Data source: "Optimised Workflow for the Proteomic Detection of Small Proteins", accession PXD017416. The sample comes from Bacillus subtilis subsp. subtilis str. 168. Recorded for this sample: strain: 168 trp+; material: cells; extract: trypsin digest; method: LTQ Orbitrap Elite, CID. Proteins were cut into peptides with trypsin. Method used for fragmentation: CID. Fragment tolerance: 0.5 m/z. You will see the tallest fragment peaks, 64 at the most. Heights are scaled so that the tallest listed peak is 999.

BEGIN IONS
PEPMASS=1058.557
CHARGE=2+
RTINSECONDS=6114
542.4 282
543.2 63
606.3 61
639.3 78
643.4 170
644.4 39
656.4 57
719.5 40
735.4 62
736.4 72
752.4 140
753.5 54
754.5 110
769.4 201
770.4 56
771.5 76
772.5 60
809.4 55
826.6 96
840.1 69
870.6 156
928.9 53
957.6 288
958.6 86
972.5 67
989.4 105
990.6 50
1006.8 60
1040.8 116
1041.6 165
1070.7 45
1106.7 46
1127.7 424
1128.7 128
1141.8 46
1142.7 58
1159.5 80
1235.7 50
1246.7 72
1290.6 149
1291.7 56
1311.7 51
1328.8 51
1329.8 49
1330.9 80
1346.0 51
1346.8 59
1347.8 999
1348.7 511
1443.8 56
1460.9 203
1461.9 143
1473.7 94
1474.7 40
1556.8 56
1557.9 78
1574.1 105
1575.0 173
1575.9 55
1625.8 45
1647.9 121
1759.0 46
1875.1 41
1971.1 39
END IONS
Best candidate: NQDGQLIGYGLSVQTPANLK
Estimated confidence: 0.99
Elemental formula: C92H150N26O31
Cleavages seen: 12 of 19
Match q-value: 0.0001
Precursor neutral mass: 2115.099 Da
Order not fixed by the main ion series: N1-D3, G4-Q5, P16-K20
Labelled peaks: y5 = 542.4 | b6-NH3 = 639.3 | y6 = 643.4 | y6 isotope = 644.4 | b6 = 656.4 | b7-NH3 = 752.4 | y7-NH3 = 754.5 | b7 = 769.4 | b7 isotope = 770.4 | y7 = 771.5 | b8-NH3 = 809.4 | b8 = 826.6 | y8 = 870.6 | y9 = 957.6 | y9 isotope = 958.6 | b9-NH3 = 972.5 | b9 = 989.4 | y10 = 1070.7 | y11 = 1127.7 | y11 isotope = 1128.7 | b11-NH3 = 1142.7 | b11 = 1159.5 | b12 = 1246.7 | y12 = 1290.6 | y12 isotope = 1291.7 | b13-NH3 = 1328.8 | y13 = 1347.8 | y13 isotope = 1348.7 | y14-NH3 = 1443.8 | y14 = 1460.9 | y14 isotope = 1461.9 | b14 = 1473.7 | b14 isotope = 1474.7 | b15-NH3 = 1557.9 | y15 = 1574.1 | b15 = 1575.0 | b15 isotope = 1575.9 | y17 = 1759.0